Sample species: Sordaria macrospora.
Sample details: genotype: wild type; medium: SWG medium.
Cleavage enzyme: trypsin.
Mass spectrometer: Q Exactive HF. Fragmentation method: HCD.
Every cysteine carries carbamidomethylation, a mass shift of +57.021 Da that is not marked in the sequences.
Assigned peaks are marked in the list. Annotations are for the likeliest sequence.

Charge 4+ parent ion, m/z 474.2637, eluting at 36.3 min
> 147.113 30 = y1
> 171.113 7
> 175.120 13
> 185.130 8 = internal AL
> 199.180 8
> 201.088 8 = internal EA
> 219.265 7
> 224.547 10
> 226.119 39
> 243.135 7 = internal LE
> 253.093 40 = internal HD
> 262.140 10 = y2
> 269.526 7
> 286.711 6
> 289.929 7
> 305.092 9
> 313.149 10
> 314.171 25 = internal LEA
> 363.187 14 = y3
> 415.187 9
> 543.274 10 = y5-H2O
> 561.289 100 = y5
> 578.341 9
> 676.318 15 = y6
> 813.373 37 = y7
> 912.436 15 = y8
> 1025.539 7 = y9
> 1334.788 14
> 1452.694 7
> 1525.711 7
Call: LSNKLEALLVHDPTTDK
Confidence: 0.99
PTMs: none; Elemental formula: C83H140N22O28; Calculated mass: 1893.0207 Da; Precursor error: +2.6 ppm; Intensity explained: 66%; Backbone bonds with an ion: 8 of 16; Protein: Uncharacterized protein (SMACR_12071, A0A8S8ZY69); Organism: Sordaria macrospora; Stretches of unproven order: L1-L8, P13-T14